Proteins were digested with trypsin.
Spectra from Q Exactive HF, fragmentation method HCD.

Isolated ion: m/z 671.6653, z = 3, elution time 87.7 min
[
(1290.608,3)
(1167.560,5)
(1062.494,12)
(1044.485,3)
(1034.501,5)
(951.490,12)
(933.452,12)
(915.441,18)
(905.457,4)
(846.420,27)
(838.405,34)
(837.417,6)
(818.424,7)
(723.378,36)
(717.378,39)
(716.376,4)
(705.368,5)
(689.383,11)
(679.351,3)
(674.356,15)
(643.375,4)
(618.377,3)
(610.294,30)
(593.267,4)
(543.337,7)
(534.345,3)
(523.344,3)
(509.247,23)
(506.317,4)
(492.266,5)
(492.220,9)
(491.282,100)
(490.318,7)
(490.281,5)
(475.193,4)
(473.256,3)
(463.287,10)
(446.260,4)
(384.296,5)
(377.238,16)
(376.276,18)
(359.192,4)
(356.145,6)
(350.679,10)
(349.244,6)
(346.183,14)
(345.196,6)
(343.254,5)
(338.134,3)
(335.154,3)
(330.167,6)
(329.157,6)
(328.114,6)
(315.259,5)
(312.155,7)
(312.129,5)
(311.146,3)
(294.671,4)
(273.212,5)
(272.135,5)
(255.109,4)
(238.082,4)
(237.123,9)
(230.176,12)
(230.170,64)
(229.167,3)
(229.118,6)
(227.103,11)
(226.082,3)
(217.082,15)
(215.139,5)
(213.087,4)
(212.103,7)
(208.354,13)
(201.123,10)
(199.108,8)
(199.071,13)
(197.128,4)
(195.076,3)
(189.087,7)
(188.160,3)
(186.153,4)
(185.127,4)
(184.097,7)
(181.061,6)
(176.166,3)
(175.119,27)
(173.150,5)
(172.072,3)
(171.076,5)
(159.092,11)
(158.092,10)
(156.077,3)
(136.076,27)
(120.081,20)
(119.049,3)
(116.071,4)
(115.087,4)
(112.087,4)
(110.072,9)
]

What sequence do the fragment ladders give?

Given a precursor m/z of 671.6653 and a charge of 3+, the neutral mass equals 2011.974 Da.

Here is the y series, read from the C-terminus and starting from water plus a proton (19.018):
y1 175.119: +156.101 = R
y3 346.183: +171.064 = a gap that may be G + N (this step gives no order)
y4 509.247: +163.064 = Y
y5 610.294: +101.047 = T
y6 723.378: +113.084 = L/I
y7 838.405: +115.027 = D
y8 951.490: +113.085 = L/I
y10 1167.560: +216.070 = a gap that may be D + T, or E + S (this step gives no order)
Gap between the last y ion and the whole peptide (MH+): 845.42 = an unread stretch

b series | from N-terminus | start H+ (1.007):
b1 377.238: +376.231 = F with the terminal +229.16
b2 491.282: +114.044 = N
b4 717.378: +226.096 = a gap that may be E + P (this step gives no order)
b5 846.420: +129.042 = E
b6 933.452: +87.032 = S
b7 1062.494: +129.042 = E
b9 1290.608: +228.114 = a gap that may be D + L/I, or E + V (this step gives no order)

Result: (tmt)-FN(226.096 Da)ESELDLTY(171.064 Da)R, incomplete where a mass is shown. L stands for leucine or isoleucine, which have the same mass.

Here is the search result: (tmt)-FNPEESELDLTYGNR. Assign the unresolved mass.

226.096: PE, 226.095 by calculation
171.064: GN, 171.064 by calculation
Peptide mass: 2011.969 Da (calculated).

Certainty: confident
Ions assigned:
175.119 → y1
346.183 → y3
509.247 → y4
610.294 → y5
723.378 → y6
838.405 → y7
951.490 → y8
1167.560 → y10
377.238 → b1
491.282 → b2
717.378 → b4
846.420 → b5
933.452 → b6
1062.494 → b7
1290.608 → b9
158.092 → y1-NH3
272.135 → y2-NH3
329.157 → y3-NH3
492.220 → y4-NH3
593.267 → y5-NH3
705.368 → y6-H2O
915.441 → b6-H2O
1044.485 → b7-H2O
349.244 → a1
463.287 → a2
689.383 → a4
818.424 → a5
905.457 → a6
1034.501 → a7
172.072 → internal-GN
189.087 → internal-ES-CO
197.128 → internal-LT-H2O
199.071 → internal-ES-H2O
199.108 → internal-PE-CO
201.123 → internal-LD-CO
212.103 → internal-NP
215.139 → internal-LT
217.082 → internal-ES
227.103 → internal-PE
229.118 → internal-LD
312.155 → internal-SEL-H2O
330.167 → internal-SEL
338.134 → internal-PEE-H2O
356.145 → internal-PEE
112.087 → R-NH3 immonium
120.081 → F immonium
136.076 → Y immonium
230.170 → whole tag